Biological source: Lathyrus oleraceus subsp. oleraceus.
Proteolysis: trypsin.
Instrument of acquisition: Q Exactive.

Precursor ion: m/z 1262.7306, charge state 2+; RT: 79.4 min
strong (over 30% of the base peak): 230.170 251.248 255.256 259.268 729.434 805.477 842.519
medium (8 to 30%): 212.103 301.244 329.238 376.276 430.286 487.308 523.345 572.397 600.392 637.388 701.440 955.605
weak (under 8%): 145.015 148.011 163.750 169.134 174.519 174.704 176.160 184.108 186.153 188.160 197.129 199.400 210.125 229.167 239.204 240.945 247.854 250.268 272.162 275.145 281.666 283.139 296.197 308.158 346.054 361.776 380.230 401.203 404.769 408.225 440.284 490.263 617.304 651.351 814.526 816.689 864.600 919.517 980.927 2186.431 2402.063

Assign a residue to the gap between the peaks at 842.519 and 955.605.
Gap 113.086: leucine or isoleucine (L/I), residue mass 113.084.

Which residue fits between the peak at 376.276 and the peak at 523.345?
A gap of 147.069 fits phenylalanine (F), residue mass 147.068.

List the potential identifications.
[TMT6plex]-VTGIEILPNPVVSGNPANFK[TMT6plex]
Assignment confidence: secure
Alternatives: n/a

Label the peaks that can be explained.
y1 (376.276), y2 (523.345), y3 (637.388), y5 (805.477), y6 (919.517), b1 (329.238), b2 (430.286), b3 (487.308), b4 (600.392), b5 (729.434), b6 (842.519), b7 (955.605), a1 (301.244), a4 (572.397), a5 (701.440), a6 (814.526), PV-28 internal (169.134), PN-28 internal (184.108), PV internal (197.129), PN internal (212.103), TGI internal (272.162), NPA internal (283.139), PVV internal (296.197), TGIE internal (401.203), PNPV internal (408.225), tag ion (230.170)

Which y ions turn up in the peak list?
y1, y2, y3, y5 and y6.

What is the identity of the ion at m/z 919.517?
The peak at m/z 919.517 is assigned to y6, which represents the last 6 residues (NPANFK), charge 1+.

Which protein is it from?
MD-2-related lipid-recognition domain-containing protein (KIW84_075517, A0A9D4VX07, Pisum sativum), residues 73 to 92.

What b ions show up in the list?
b1, b2, b3, b4, b5, b6 and b7.